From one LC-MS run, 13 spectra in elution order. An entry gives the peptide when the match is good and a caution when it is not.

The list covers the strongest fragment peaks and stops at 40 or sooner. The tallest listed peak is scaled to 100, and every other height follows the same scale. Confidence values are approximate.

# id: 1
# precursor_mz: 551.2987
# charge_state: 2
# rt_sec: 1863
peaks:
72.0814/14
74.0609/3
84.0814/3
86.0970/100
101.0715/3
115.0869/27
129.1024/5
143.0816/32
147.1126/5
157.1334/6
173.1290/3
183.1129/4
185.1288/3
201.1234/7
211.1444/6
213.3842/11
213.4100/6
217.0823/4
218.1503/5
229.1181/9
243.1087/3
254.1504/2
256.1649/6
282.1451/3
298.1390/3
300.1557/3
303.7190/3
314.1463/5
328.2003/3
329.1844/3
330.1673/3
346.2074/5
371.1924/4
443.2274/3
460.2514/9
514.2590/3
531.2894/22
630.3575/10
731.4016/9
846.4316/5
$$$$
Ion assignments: 147.11 is y1+ | 731.40 is y7+ | 846.43 is y8+ | 185.13 is b2+ | 256.16 is b3+ | 371.19 is b4+ | 129.10 is y1-H2O+ | 329.18 is y6-NH3++ | 157.13 is a2+ | 300.16 is internal LAD | 72.08 is imm. V | 84.08 is imm. K-NH3 | 86.10 is imm. L/I
Likeliest peptide: ALADGKANVDK
Conf.: 0.90

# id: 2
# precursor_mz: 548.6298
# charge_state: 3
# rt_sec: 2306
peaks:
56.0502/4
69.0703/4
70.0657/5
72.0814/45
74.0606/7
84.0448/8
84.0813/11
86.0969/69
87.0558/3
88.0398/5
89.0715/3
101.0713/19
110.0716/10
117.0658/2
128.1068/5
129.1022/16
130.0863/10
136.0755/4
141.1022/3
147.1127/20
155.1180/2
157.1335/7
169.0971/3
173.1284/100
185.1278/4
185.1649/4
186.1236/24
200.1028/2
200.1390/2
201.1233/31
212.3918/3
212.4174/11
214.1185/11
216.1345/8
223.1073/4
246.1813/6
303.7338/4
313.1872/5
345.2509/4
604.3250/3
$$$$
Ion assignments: 147.11 is y1+ | 74.06 is y1++ | 246.18 is y2+ | 345.25 is y3+ | 173.13 is y3++ | 604.33 is y6+ | 201.12 is b2+ | 129.10 is y1-H2O+ | 130.09 is y1-NH3+ | 157.13 is internal IA-CO | 185.13 is internal IA | 200.10 is internal AQ | 313.19 is internal IAQ | 72.08 is imm. V | 84.04 is imm. Q-NH3 | 84.08 is imm. K-NH3 | 86.10 is imm. L/I | 88.04 is imm. D | 101.07 is imm. Q | 110.07 is imm. H | 136.08 is imm. Y
Likeliest peptide: TVIAQGGIHYSGDVVK
Conf.: 0.90

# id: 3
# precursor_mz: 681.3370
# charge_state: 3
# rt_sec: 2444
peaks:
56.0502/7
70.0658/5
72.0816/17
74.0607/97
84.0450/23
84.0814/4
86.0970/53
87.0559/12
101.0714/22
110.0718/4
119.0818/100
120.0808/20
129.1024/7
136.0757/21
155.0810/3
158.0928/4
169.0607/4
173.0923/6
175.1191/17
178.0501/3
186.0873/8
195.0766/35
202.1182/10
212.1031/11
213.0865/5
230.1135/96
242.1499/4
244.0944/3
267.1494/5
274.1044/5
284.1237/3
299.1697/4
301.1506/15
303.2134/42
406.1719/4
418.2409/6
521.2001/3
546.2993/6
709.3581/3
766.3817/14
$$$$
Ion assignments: 175.12 is y1+ | 303.21 is y2+ | 418.24 is y3+ | 546.30 is y4+ | 709.36 is y5+ | 766.38 is y6+ | 230.11 is b2+ | 301.15 is b3+ | 158.09 is y1-NH3+ | 212.10 is b2-H2O+ | 213.09 is b2-NH3+ | 284.12 is b3-NH3+ | 74.06 is a1+ | 202.12 is a2+ | 155.08 is internal AT-H2O | 173.09 is internal AT | 186.09 is internal NA | 242.15 is internal LQ | 244.09 is internal QD | 274.10 is internal TDG | 299.17 is internal NAL | 406.17 is internal GYNA | 84.05 is imm. Q-NH3 | 84.08 is imm. K-NH3 | 86.10 is imm. L/I | 87.06 is imm. N | 101.07 is imm. Q | 136.08 is imm. Y
Likeliest peptide: TQATDGYNALQLGYQDKR
Conf.: 0.90

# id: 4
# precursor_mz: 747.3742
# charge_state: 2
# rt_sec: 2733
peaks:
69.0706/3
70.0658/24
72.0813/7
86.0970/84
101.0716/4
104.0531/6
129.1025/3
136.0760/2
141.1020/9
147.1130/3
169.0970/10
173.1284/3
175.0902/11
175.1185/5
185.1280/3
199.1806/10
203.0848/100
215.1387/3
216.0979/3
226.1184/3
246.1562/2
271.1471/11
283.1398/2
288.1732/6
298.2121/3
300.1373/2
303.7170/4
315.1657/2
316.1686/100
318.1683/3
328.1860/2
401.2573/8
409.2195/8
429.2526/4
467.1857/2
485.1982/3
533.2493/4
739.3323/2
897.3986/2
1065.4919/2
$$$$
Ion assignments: 175.12 is y1+ | 246.16 is y2+ | 409.22 is y3+ | 739.33 is y6+ | 897.40 is y8+ | 1065.49 is y10+ | 533.25 is y10++ | 203.08 is b2+ | 316.17 is b3+ | 429.25 is b4+ | 175.09 is a2+ | 288.17 is a3+ | 401.26 is a4+ | 141.10 is internal PA-CO | 169.10 is internal PA | 185.13 is internal AI | 216.10 is internal TN | 226.12 is internal PAG | 298.21 is internal AII | 70.07 is imm. P | 86.10 is imm. L/I | 104.05 is imm. M | 136.08 is imm. Y
Likeliest peptide: MAIIPAGTTNDYAR
Conf.: 0.99

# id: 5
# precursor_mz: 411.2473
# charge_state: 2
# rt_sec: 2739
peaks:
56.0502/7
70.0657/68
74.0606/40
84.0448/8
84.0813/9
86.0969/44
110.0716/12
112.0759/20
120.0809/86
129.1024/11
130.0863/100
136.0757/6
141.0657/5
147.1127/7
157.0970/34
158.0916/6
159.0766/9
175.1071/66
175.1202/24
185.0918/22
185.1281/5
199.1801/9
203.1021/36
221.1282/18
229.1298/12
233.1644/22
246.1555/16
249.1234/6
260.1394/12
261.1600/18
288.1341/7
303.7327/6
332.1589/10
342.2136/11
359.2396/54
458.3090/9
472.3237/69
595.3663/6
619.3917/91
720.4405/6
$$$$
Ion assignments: 175.12 is y1+ | 246.16 is y2+ | 359.24 is y3+ | 472.32 is y4+ | 619.39 is y5+ | 720.44 is y6+ | 203.10 is b2+ | 158.09 is y1-NH3+ | 229.13 is y2-NH3+ | 342.21 is y3-NH3+ | 185.09 is b2-H2O+ | 332.16 is b3-H2O+ | 74.06 is a1+ | 175.11 is a2+ | 185.13 is internal LA | 221.13 is internal TF-CO | 233.16 is internal FL-CO | 249.12 is internal TF | 261.16 is internal FL | 86.10 is imm. L/I | 120.08 is imm. F
Likeliest peptide: TTFLLAR
Conf.: 0.99

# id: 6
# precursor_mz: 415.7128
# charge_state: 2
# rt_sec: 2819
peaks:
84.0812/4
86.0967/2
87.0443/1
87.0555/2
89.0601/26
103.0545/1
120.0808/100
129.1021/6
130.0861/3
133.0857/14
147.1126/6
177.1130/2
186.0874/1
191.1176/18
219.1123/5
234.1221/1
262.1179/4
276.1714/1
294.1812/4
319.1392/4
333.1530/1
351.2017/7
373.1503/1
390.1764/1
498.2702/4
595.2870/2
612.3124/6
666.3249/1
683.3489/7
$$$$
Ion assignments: 147.11 is y1+ | 294.18 is y2+ | 351.20 is y3+ | 498.27 is y4+ | 612.31 is y5+ | 683.35 is y6+ | 219.11 is b2+ | 333.15 is b3+ | 129.10 is y1-H2O+ | 130.09 is y1-NH3+ | 276.17 is y2-H2O+ | 595.29 is y5-NH3+ | 666.32 is y6-NH3+ | 191.12 is a2+ | 186.09 is internal AN | 234.12 is internal NF-CO | 262.12 is internal NF | 319.14 is internal NFG | 390.18 is internal ANFG | 84.08 is imm. K-NH3 | 87.06 is imm. N | 120.08 is imm. F
Likeliest peptide: FANFGFK
Conf.: 0.99

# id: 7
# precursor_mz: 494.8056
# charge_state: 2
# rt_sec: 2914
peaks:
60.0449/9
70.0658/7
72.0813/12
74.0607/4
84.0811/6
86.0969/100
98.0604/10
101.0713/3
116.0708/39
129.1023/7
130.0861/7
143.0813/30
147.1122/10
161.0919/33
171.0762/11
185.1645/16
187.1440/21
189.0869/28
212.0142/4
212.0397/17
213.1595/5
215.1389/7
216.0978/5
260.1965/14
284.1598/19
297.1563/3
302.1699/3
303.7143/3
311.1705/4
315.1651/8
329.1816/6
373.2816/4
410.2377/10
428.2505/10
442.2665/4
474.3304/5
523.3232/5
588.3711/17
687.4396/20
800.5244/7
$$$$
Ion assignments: 147.11 is y1+ | 260.20 is y2+ | 373.28 is y3+ | 474.33 is y4+ | 588.37 is y5+ | 687.44 is y6+ | 800.52 is y7+ | 189.09 is b2+ | 302.17 is b3+ | 129.10 is y1-H2O+ | 130.09 is y1-NH3+ | 171.08 is b2-H2O+ | 284.16 is b3-H2O+ | 60.04 is a1+ | 161.09 is a2+ | 185.16 is internal LV-CO | 187.14 is internal TL-CO | 213.16 is internal LV | 215.14 is internal TL | 216.10 is internal NT | 297.16 is internal VNT-H2O | 311.17 is internal NTI-H2O | 315.17 is internal VNT | 329.18 is internal NTI | 428.25 is internal TLVN | 442.27 is internal NTIL | 72.08 is imm. V | 74.06 is imm. T | 84.08 is imm. K-NH3 | 86.10 is imm. L/I
Likeliest peptide: STLVNTILK
Conf.: 0.99

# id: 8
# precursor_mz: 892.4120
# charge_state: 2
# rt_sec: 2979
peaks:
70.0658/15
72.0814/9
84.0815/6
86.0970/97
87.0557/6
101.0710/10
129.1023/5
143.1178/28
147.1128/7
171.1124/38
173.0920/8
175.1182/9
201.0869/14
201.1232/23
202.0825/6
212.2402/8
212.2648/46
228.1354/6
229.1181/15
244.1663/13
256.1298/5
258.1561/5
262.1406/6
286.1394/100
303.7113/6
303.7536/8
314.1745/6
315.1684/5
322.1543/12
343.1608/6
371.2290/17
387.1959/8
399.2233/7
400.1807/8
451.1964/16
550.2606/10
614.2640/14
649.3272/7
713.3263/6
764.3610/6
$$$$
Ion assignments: 175.12 is y1+ | 322.15 is y2+ | 451.20 is y3+ | 614.26 is y4+ | 713.33 is y5+ | 171.11 is b2+ | 286.14 is b3+ | 399.22 is b4+ | 258.16 is y2-CH4SO+ | 387.20 is y3-CH4SO+ | 550.26 is y4-CH4SO+ | 649.33 is y5-CH4SO+ | 764.36 is y6-CH4SO+ | 143.12 is a2+ | 371.23 is a4+ | 201.12 is internal LD-CO | 202.08 is internal NS | 228.14 is internal IN | 229.12 is internal LD | 315.17 is internal INS | 343.16 is internal DIN | 72.08 is imm. V | 86.10 is imm. L/I | 87.06 is imm. N | 101.07 is imm. Q
Likeliest peptide: GLDINSQDIDVYEM[Oxidation]R
Conf.: 0.99

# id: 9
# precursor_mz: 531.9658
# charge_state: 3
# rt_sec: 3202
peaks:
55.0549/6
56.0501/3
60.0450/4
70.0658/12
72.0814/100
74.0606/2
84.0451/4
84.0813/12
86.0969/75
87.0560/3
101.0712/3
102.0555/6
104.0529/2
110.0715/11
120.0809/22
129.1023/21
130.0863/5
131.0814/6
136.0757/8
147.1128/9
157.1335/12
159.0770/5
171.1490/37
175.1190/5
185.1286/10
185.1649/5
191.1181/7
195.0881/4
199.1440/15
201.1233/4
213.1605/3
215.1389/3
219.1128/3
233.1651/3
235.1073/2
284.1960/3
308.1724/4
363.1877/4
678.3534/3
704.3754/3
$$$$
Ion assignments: 147.11 is y1+ | 74.06 is y1++ | 363.19 is y3+ | 199.14 is b2+ | 129.10 is y1-H2O+ | 130.09 is y1-NH3+ | 171.15 is a2+ | 157.13 is internal LA-CO | 185.13 is internal LA | 185.16 is internal VL-CO | 195.09 is internal GH | 201.12 is internal LS | 213.16 is internal VL | 284.20 is internal VLA | 308.17 is internal LGH | 60.05 is imm. S | 72.08 is imm. V | 84.05 is imm. E-H2O | 84.08 is imm. K-NH3 | 86.10 is imm. L/I | 102.06 is imm. E | 110.07 is imm. H
Likeliest peptide: VVLALGHLDAELSEK
Conf.: 0.60

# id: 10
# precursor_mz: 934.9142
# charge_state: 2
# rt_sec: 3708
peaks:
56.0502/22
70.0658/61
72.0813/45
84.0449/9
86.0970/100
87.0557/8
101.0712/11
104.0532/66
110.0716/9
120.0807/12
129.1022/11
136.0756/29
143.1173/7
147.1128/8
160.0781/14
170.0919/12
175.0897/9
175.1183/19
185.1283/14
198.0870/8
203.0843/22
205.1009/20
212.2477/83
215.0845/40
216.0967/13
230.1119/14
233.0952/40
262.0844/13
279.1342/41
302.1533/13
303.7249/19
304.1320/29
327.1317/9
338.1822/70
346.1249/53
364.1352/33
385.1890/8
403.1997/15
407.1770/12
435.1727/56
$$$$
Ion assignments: 175.12 is y1+ | 338.18 is y2+ | 233.10 is b2+ | 364.14 is b3+ | 435.17 is b4+ | 215.08 is b2-H2O+ | 346.12 is b3-H2O+ | 205.10 is a2+ | 407.18 is a4+ | 175.09 is internal MA-CO | 203.08 is internal MA | 302.15 is internal MAV | 304.13 is internal TMA | 403.20 is internal TMAV | 72.08 is imm. V | 84.04 is imm. E-H2O | 86.10 is imm. L/I | 87.06 is imm. N | 104.05 is imm. M | 120.08 is imm. F | 136.08 is imm. Y
Likeliest peptide: MTMAVYEDFNITDYR
Conf.: 0.90

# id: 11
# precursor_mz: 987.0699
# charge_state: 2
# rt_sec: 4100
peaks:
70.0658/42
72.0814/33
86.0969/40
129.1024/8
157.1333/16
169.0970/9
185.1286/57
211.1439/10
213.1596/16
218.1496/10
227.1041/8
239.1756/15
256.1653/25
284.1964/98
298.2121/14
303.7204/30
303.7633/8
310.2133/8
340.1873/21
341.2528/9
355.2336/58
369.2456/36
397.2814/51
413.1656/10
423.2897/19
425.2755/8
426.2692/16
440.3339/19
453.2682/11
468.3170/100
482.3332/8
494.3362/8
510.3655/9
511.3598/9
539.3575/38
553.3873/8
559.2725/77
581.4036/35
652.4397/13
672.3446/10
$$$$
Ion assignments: 218.15 is y2+ | 559.27 is y5+ | 185.13 is b2+ | 284.20 is b3+ | 397.28 is b4+ | 468.32 is b5+ | 581.40 is b6+ | 652.44 is b7+ | 129.10 is y1-H2O+ | 157.13 is a2+ | 211.14 is internal LP | 213.16 is internal IV | 227.10 is internal PE | 256.17 is internal ALA | 298.21 is internal LAL | 340.19 is internal PEI | 413.17 is internal PDEA | 453.27 is internal PEIL | 70.07 is imm. P | 72.08 is imm. V | 86.10 is imm. L/I
Likeliest peptide: AIVLALANPVPEILPDEAK
Conf.: 0.99

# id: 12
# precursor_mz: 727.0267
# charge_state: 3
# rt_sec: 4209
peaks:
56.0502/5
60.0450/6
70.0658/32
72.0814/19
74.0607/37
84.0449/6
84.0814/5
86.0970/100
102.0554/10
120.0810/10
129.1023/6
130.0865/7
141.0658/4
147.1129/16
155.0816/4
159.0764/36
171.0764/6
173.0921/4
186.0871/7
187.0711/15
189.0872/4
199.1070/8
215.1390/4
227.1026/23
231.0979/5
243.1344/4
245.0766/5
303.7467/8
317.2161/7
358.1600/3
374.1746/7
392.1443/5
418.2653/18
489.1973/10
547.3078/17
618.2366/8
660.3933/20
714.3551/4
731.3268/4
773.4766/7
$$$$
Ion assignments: 147.11 is y1+ | 74.06 is y1++ | 317.22 is y3+ | 418.27 is y4+ | 547.31 is y5+ | 660.39 is y6+ | 773.48 is y7+ | 187.07 is b2+ | 129.10 is y1-H2O+ | 130.09 is y1-NH3+ | 159.08 is a2+ | 155.08 is internal AT-H2O | 171.08 is internal TS-H2O | 173.09 is internal AT | 189.09 is internal TS | 199.11 is internal PE-CO | 215.14 is internal EL-CO | 227.10 is internal PE | 231.10 is internal TE | 243.13 is internal EL | 245.08 is internal DE | 358.16 is internal DEL | 392.14 is internal EFD | 489.20 is internal PEFD | 618.24 is internal PEFDE | 731.33 is internal PEFDEL | 60.05 is imm. S | 70.07 is imm. P | 84.04 is imm. E-H2O | 84.08 is imm. K-NH3 | 86.10 is imm. L/I | 102.06 is imm. E | 120.08 is imm. F
Likeliest peptide: DAPEFDELATSTEILETGIK
Conf.: 0.90

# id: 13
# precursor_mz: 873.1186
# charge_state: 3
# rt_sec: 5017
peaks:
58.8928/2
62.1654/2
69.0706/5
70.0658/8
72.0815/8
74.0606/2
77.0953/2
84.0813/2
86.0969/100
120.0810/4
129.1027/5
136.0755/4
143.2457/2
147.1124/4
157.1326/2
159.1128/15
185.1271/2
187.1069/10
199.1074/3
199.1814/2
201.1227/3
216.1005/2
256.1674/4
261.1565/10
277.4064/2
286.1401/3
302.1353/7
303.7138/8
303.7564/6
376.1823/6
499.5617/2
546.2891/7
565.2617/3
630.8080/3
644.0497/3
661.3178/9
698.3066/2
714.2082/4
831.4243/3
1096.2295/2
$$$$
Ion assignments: 147.11 is y1+ | 74.06 is y1++ | 261.16 is y2+ | 376.18 is y3+ | 546.29 is y5+ | 661.32 is y6+ | 831.42 is y8+ | 187.11 is b2+ | 302.14 is b3+ | 129.10 is y1-H2O+ | 698.31 is b7-NH3+ | 159.11 is a2+ | 157.13 is internal AL-CO | 185.13 is internal AL | 199.11 is internal PT | 201.12 is internal LS | 216.10 is internal TN | 256.17 is internal ALA | 286.14 is internal GLD | 70.07 is imm. P | 72.08 is imm. V | 84.08 is imm. K-NH3 | 86.10 is imm. L/I | 136.08 is imm. Y
Likeliest peptide: SVDPTTNPYTALAAILSAGLDGIDNK
Conf.: 0.90

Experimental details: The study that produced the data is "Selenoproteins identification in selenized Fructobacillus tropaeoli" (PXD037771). This one is from Fructobacillus tropaeoli. Sample details: strain: CRL 2034; material: cell-free extract; medium: MRSf; time: 24 h growth; extract: size-exclusion chromatography selenium peak fraction, trypsin digest. Proteins were digested with trypsin. The fragmentation method was HCD, and the measurements were made on Q Exactive HF.